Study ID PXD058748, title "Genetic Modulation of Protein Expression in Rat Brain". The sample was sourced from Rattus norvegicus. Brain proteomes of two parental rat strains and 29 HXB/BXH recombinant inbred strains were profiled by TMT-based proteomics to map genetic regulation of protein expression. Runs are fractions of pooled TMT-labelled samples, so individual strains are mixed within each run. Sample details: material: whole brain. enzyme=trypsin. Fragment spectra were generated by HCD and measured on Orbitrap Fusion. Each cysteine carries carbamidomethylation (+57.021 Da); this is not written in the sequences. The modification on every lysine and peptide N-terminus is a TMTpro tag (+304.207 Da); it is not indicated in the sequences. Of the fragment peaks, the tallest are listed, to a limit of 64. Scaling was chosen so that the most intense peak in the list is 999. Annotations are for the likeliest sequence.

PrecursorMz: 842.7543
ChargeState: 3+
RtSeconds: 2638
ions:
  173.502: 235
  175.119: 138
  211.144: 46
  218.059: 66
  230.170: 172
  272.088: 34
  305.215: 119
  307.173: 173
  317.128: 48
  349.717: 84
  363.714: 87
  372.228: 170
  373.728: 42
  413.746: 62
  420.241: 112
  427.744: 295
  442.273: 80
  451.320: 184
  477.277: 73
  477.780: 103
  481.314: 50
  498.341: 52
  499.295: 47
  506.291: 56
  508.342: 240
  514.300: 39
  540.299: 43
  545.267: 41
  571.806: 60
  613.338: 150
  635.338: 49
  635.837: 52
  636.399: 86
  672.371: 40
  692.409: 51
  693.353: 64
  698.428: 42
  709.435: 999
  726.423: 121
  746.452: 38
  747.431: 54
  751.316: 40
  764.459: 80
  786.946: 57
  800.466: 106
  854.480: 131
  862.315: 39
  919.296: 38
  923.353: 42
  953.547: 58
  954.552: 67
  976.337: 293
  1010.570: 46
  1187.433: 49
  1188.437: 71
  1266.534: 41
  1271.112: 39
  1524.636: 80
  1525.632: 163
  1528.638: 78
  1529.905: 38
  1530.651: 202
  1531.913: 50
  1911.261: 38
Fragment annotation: 305.215 is whole tag, 307.173 is b3++, 317.128 is internal-VGC, 363.714 is b4++, 427.744 is b5++, 442.273 is b1, 451.320 is y1, 477.277 is b6++, 499.295 is b2, 508.342 is y2, 613.338 is b3, 635.338 is b9++, 635.837 is b9++ M+1, 636.399 is y3, 698.428 is a4, 726.423 is b4, 746.452 is y4-H2O, 747.431 is y4-NH3, 764.459 is y4, 854.480 is b5, 953.547 is b6, 954.552 is b6 M+1, 1010.570 is b7
Candidate: HGNIQVGCVDCSMQQGK
Confidence: 99%
Modified residues: only the fixed ones | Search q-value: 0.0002 | Neutral mass: 2525.241 Da | Residues whose order the peaks leave open: C8-V9, D10-M13